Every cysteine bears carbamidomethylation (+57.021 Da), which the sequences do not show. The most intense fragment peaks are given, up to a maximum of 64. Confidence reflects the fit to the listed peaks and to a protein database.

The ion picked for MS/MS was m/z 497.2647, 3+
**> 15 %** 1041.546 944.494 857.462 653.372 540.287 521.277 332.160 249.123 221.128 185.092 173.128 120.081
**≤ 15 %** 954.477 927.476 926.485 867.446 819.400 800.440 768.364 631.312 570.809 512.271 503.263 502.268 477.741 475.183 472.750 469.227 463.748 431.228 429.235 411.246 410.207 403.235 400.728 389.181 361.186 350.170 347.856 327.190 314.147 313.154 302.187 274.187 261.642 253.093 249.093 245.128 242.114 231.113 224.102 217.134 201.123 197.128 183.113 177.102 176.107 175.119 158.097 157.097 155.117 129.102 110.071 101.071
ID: TFTVPSGFLEHVR (99%)
Theoretical neutral mass: 1488.7725 Da
Mass error: -0.2 ppm
Share of listed intensity explained: 88%
Residues whose order the peaks leave open: T1-F2
Peak annotations: 110.071: immonium H | 120.081: immonium F | 157.097: internal-PS-CO | 173.128: internal-TV-CO | 175.119: y1 | 183.113: internal-TV-H2O | 185.092: internal-PS | 197.128: internal-VP | 201.123: internal-TV | 221.128: a2 | 224.102: internal-PSG-H2O | 231.113: b2-H2O | 242.114: internal-PSG | 249.123: b2 | 261.642: y4-H2O++ | 274.187: y2 | 327.190: y5++ | 332.160: b3-H2O | 350.170: b3 | 389.181: internal-PSGF | 400.728: y6++ | 411.246: y3 | 429.235: y7++ | 431.228: b4-H2O | 463.748: y8-H2O++ | 472.750: y8++ | 502.268: internal-PSGFL | 512.271: y9-H2O++ | 521.277: y9++ | 540.287: y4 | 570.809: y10++ | 631.312: internal-PSGFLE | 653.372: y5 | 800.440: y6 | 819.400: b8-H2O | 857.462: y7 | 926.485: y8-H2O | 927.476: y8-NH3 | 944.494: y8 | 1041.546: y9

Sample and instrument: Recorded for this sample: run type: standard. The spectra were recorded with HCD fragmentation. No biological sample was used; the peptides were synthesised.